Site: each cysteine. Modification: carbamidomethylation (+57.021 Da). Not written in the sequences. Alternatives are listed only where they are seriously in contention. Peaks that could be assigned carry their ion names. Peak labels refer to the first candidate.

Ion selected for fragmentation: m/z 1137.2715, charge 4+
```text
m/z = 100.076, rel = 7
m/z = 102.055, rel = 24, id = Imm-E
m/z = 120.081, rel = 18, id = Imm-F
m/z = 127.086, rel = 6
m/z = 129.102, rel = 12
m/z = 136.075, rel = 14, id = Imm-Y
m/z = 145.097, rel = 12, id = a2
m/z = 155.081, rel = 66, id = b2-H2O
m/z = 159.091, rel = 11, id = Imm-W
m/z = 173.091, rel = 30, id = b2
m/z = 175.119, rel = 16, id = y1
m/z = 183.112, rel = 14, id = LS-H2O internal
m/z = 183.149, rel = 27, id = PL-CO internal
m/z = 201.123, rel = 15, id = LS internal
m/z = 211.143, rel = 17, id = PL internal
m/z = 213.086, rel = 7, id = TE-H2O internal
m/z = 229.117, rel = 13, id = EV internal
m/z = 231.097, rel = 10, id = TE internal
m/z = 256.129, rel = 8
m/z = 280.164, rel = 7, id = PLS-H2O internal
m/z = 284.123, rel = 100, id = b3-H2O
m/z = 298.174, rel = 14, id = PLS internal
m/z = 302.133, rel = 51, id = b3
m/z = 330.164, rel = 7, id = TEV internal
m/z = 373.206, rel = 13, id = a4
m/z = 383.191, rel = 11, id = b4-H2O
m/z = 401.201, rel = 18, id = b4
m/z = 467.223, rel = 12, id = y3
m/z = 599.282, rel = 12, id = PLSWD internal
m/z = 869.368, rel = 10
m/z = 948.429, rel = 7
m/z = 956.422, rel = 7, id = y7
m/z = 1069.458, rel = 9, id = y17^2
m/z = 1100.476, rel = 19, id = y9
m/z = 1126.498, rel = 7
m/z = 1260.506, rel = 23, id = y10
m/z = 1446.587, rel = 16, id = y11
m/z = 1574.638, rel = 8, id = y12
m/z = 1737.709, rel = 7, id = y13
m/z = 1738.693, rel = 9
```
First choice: ATEVPLSWDSFNKGDCFIIDLGTEIYQWCGSSCNKYER
Posterior probability: 90%
Molecular formula: C200H293N51O65S3
Intensity explained: 90%
Backbone bonds with an ion: 12 of 37
Precursor neutral mass: 4545.057 Da
Order not shown by the fragments: A1-T2, P5-L21, G22-I25, G30-S31, S32-K35, Y36-E37

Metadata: The sample derives from Homo sapiens. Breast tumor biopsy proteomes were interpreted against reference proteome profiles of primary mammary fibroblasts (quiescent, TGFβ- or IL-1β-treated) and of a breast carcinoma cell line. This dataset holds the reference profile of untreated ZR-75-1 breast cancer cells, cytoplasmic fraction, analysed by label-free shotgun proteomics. Experimental condition: strain: ZR-75-1; material: cultured breast cancer cells; health: breast carcinoma cell line; method: label-free LC-MS/MS, Q Exactive. Digest: trypsin. The experiment used HCD for fragmentation.